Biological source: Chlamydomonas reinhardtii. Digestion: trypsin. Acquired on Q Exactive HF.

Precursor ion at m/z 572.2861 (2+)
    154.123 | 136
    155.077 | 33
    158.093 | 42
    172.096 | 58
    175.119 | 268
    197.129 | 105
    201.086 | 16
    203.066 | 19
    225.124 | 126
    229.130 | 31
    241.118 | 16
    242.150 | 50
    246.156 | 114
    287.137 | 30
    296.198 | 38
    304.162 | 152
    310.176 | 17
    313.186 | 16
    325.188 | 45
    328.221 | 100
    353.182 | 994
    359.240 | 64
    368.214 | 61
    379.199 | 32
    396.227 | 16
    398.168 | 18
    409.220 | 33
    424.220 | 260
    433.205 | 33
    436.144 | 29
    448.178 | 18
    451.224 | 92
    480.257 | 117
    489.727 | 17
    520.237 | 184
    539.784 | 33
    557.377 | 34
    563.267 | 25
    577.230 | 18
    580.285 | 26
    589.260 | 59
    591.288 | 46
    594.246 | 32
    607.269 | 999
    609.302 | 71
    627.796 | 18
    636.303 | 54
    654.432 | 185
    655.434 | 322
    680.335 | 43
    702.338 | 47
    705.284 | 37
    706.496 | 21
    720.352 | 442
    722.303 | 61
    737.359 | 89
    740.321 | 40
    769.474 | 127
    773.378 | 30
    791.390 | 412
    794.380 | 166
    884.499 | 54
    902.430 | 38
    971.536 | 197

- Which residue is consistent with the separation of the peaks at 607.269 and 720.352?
  The peaks are 113.083 apart, matching leucine or isoleucine (L/I) with residue mass 113.084.

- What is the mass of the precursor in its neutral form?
  That works out to 1142.558 Da: (m/z − 1.00728) × 2.

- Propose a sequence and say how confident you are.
  [Gln->pyro-Glu]-QLQALSSEER
Confidence: 0.99

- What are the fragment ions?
  y1 +R 175.119; y2 +E 304.162; y3 +E 433.205; y4 +S 520.237; y5 +S 607.269; y6 +L 720.352; y7 +A 791.390; b2 +[Gln->pyro-Glu]-QL 225.124; b3 +Q 353.182; b4 +A 424.220; y1-NH3 158.093; y2-NH3 287.137; y5-H2O 589.260; y6-H2O 702.338; y7-H2O 773.378; y8-NH3 902.430; y8-H2O(2+) 451.224; a2 197.129; a3 325.188; a4 396.227; internal-LQ 242.150; internal-LQA 313.186

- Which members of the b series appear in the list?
  b2, b3 and b4.

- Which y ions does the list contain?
  y1, y2, y3, y4, y5, y6 and y7.

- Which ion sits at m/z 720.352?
  m/z 720.352 is y6: the last 6 residues (LSSEER), charge 1+.

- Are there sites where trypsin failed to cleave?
  Zero.